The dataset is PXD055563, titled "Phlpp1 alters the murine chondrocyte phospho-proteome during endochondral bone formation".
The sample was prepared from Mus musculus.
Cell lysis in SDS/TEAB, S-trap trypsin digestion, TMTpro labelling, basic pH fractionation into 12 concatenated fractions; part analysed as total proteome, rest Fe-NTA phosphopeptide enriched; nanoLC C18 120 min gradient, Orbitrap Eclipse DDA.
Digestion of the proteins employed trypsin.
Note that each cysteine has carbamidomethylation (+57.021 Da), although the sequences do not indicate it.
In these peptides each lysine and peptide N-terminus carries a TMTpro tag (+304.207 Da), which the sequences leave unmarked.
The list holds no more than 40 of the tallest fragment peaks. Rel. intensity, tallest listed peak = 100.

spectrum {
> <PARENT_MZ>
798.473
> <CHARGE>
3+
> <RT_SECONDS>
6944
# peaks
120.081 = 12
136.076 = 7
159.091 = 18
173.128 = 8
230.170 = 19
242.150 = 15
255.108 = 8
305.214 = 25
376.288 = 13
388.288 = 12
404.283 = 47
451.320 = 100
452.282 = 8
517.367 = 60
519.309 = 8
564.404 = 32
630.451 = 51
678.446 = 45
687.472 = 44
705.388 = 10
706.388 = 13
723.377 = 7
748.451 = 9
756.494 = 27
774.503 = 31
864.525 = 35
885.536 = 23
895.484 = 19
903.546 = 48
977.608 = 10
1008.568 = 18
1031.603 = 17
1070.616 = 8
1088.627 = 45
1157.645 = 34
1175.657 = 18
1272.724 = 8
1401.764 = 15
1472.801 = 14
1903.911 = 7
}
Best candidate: VLLGSEQGSLQLWNIK [0.99]
PTMs: only the fixed ones | Molecular formula: C97[13C]14H183N23[15N]4O30 | Calculated monoisotopic mass: 2392.3975 Da | Explained intensity: 79% | Bond coverage: 14 of 15 | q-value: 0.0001 | Source protein: WD repeat domain 36 (Wdr36, Q3TAQ9) | Position in protein: 167-182 | Protein's organism: Mus musculus | Stretches of unproven order: L10-Q11
Fragment annotation: y1 451.320, b2 517.367, b3 630.451, b6 903.546, b1 404.283, y3 678.446, b8 1088.627, b4 687.472, y4 864.525, b9-H2O 1157.645, y2 564.404, b5 774.503, b5-H2O 756.494, whole tag 305.214, b6-H2O 885.536, b9 1175.657, immonium W 159.091, b7 1031.603, int LQ 242.150, a1 376.288, y5 977.608, b8-H2O 1070.616